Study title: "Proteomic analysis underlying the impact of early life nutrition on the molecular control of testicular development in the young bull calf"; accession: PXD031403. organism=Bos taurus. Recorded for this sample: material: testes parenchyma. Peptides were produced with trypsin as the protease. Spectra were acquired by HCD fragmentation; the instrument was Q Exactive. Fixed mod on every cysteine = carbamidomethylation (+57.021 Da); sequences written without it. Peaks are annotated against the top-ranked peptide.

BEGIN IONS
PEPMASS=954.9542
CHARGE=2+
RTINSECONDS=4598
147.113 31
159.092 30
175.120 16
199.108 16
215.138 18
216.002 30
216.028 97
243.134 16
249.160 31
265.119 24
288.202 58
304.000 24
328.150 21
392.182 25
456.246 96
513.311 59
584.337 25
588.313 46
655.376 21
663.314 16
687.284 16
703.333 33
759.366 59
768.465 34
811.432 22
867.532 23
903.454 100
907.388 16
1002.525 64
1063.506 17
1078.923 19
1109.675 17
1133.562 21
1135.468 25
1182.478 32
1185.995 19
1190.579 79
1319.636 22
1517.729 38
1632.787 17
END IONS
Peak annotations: y8 (903.45) | y11 (1190.58) | y9 (1002.53) | y14^2+ (759.37) | y2 (288.20) | y5 (588.31) | y14 (1517.73) | y6 (703.33) | a2 (249.16) | b3 (392.18) | y12 (1319.64) | y10 (1133.56) | internal PTE (328.15) | internal PT (199.11) | y1 (175.12) | b8 (907.39)
Interpretation: LYDPTEGMVSIDGQDIR (near certain)
Formula: C81H129N21O30S
Monoisotopic mass: 1907.8935 Da
Share of listed intensity explained: 47%
Bonds covered: 10 of 16
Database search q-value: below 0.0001
Source protein: ATP binding cassette subfamily B member 1 (ABCB1, A0A3Q1MAB2)
Organism: Bos taurus
Measured neutral mass: 1907.894 Da
Stretches of unproven order: L1-D3, P4-T5, S10-I11, G13-D15